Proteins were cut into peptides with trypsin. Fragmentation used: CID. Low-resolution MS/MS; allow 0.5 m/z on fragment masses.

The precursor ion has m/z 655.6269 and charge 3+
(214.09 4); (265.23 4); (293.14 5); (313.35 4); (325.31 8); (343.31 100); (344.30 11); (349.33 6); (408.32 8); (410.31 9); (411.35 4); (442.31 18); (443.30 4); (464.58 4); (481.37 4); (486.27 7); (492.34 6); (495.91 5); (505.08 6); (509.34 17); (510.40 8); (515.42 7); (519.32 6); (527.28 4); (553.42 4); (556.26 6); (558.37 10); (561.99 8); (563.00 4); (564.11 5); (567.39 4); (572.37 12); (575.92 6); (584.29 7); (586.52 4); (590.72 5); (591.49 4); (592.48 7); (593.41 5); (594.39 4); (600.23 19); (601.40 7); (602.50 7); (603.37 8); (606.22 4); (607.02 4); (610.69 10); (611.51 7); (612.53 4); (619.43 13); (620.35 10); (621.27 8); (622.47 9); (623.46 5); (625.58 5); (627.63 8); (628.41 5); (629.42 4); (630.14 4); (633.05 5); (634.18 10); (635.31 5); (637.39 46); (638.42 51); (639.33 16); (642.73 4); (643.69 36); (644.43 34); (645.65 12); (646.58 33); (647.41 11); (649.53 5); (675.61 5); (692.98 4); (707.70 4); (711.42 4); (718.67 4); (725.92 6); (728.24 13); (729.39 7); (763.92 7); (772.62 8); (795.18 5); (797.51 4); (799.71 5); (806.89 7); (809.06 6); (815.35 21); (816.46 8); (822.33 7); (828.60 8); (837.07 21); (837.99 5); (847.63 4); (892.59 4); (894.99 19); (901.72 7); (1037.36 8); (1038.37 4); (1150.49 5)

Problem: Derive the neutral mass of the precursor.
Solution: 1963.859 Da, calculated as (m/z − 1.00728) × 3.

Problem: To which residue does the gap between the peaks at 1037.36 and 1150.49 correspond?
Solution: The residue mass of leucine or isoleucine (L/I) is 113.08, which matches the gap of 113.13.

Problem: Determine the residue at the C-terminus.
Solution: Residue: arginine (R).

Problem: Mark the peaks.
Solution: 486.27 (y4) | 600.23 (y5 +N) | 728.24 (y6 +Q) | 815.35 (y7 +S) | 572.37 (y10^2 +TNL) | 837.07 (y14^2) | 558.37 (y14^3) | 293.14 (b2 +YE) | 822.33 (b6) | 1037.36 (b8 +TN) | 1150.49 (b9 +L) | 619.43 (b10^2 +S) | 610.69 (b10-NH3^2 or b10-H2O^2) | 601.40 (y5 M+1) | 729.39 (y6 M+1) | 816.46 (y7 M+1) | 1038.37 (b8 M+1)

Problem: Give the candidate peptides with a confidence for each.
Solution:
1. YEEERDTNLSQNHSSR, probability 99%

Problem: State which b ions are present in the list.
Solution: b2, b6, b8, b9 and b10.

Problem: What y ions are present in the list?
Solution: y4, y5, y6, y7, y10 and y14.

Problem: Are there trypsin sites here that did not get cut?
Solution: 1, located after R5.